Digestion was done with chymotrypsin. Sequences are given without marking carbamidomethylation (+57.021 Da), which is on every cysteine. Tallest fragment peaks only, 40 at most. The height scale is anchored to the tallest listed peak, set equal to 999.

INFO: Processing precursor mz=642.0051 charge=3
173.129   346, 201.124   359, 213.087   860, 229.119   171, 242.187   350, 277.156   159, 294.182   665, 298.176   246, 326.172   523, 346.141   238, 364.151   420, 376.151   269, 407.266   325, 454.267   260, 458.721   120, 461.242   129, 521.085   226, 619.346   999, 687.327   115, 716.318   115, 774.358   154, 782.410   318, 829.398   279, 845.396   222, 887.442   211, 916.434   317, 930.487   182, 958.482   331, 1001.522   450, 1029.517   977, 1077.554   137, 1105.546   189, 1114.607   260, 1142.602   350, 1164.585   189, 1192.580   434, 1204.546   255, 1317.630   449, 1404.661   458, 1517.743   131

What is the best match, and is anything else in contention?
LSICREQAALYPDIKF
Probability correct: 99%

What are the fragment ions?
173.129 a2 | 201.124 b2 | 277.156 y2-NH3 | 294.182 y2 | 326.172 int(PDI) | 376.151 int(YPD) | 407.266 y3 | 454.267 int(PDIK) | 619.346 y5 | 782.410 y6 | 887.442 b7 | 930.487 a8 | 958.482 b8 | 1001.522 a9 | 1029.517 b9 | 1114.607 a10 | 1142.602 b10 | 1517.743 b13

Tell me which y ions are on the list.
y2, y3, y5 and y6.

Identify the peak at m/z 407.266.
The ion y3 gives the peak at m/z 407.266; it corresponds to the last 3 residues (IKF), charge 1+.